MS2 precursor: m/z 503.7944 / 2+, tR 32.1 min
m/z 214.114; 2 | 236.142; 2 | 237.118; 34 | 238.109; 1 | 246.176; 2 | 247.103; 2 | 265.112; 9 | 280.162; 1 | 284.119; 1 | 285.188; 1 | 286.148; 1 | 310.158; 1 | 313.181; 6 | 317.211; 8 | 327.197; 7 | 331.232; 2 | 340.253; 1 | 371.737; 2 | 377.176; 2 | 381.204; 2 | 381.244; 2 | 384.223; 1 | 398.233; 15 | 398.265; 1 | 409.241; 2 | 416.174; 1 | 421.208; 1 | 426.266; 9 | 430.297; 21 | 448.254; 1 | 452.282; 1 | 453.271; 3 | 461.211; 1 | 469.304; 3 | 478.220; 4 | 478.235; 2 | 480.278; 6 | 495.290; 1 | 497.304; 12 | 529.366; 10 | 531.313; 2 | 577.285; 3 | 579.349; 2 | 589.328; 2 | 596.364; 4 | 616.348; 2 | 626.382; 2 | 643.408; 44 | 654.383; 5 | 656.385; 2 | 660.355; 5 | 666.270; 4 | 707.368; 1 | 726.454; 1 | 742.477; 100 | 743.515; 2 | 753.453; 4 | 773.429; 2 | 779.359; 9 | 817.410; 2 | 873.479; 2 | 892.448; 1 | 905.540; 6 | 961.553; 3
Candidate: TYVNVIAVK [high]
Modifications: none | Elemental formula: C47H79N11O13 | Calculated mass: 1005.5859 Da | Intensity explained: 73% | Cleavages seen: 7 of 8 | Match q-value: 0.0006 | Precursor neutral mass: 1005.574 Da | Residues the ladder does not order: V8-K9
Fragment assignments:
y7 742.48
y6 643.41
a2 237.12
y4 430.30
NVIA internal 398.23
y5 529.37
VNVI internal 426.27
b2 265.11
y3 317.21
NVI internal 327.20
VNV internal 313.18
y8 905.54
y8++ 453.27
b5 577.29
VN internal 214.11
y6-NH3 626.38
YVN internal 377.18
b2-H2O 247.10
y2 246.18
y7++ 371.74
b4 478.24
parent-NH3++ 495.29

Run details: Digested with trypsin.